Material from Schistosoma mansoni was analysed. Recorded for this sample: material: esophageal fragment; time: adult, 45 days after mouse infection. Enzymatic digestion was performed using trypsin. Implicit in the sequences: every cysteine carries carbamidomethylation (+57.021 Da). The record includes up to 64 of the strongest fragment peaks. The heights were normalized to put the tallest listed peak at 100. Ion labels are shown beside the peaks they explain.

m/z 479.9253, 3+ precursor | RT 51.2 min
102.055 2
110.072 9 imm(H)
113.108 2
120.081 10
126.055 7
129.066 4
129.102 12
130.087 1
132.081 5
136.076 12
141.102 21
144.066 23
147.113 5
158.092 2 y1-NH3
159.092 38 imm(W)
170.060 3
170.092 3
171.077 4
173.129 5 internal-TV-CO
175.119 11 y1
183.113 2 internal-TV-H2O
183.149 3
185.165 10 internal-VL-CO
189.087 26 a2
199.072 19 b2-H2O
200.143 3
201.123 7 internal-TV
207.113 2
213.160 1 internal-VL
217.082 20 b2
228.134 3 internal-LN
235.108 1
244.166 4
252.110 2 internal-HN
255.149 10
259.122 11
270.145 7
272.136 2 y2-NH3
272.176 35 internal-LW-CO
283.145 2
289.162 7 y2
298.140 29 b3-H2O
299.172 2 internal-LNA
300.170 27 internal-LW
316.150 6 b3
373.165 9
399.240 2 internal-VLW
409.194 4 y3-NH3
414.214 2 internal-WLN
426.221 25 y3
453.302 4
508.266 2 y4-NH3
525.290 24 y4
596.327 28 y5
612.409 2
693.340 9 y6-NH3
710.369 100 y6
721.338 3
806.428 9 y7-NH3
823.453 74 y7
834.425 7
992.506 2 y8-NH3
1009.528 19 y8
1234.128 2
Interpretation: DTVLWLNAVHNR [confident]
Modifications: none; Elemental formula: C64H100N20O18; Calculated monoisotopic mass: 1436.7524 Da; Backbone bonds with an ion: 10 of 11; Protein: Sulfhydryl oxidase (A0A5K4FC78); Residues: 446-457; Organism: Schistosoma mansoni; Neutral mass: 1436.754 Da; Order not shown by the fragments: D1-T2